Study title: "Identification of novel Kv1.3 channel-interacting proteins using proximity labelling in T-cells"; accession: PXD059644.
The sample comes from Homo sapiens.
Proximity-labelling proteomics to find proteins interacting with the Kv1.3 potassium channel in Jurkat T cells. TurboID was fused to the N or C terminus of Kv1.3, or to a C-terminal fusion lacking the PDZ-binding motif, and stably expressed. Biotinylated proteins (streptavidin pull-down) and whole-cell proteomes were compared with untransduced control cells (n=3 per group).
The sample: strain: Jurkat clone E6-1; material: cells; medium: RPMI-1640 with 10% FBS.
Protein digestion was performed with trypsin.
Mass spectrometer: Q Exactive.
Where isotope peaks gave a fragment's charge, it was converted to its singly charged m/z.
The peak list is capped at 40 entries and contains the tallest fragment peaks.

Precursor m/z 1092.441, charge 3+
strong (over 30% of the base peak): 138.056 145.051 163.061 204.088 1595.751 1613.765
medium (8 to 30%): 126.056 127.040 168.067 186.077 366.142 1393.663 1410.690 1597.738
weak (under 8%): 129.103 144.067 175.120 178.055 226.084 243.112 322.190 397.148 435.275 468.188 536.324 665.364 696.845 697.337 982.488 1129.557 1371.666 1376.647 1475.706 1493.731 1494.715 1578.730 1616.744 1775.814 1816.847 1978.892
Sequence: QNNGAFN(+1864.63)ETLFR
Match probability: 0.90
PTMs: an N-glycan of composition HexNAc2Hex9 on N7; Calculated mass: 3274.3029 Da; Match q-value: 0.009; From protein: Transferrin receptor protein 1 (TFRC, P02786); Position in protein: 721-732; Species: Homo sapiens; Residues the ladder does not order: Q1-N2, N3-N7
Annotation:
* 138.056 = ox HexNAc fragment
* 144.067 = ox HexNAc fragment
* 168.067 = ox HexNAc-2H2O
* 175.120 = y1
* 186.077 = ox HexNAc-H2O
* 204.088 = ox HexNAc
* 226.084 = b2-NH3
* 243.112 = b2
* 322.190 = y2
* 366.142 = ox HexHexNAc
* 397.148 = b4-NH3
* 435.275 = y3
* 468.188 = b5-NH3
* 536.324 = y4
* 665.364 = y5
* 1410.690 = Y0
* 1613.765 = Y1
* 1816.847 = Y2
* 1978.892 = Y3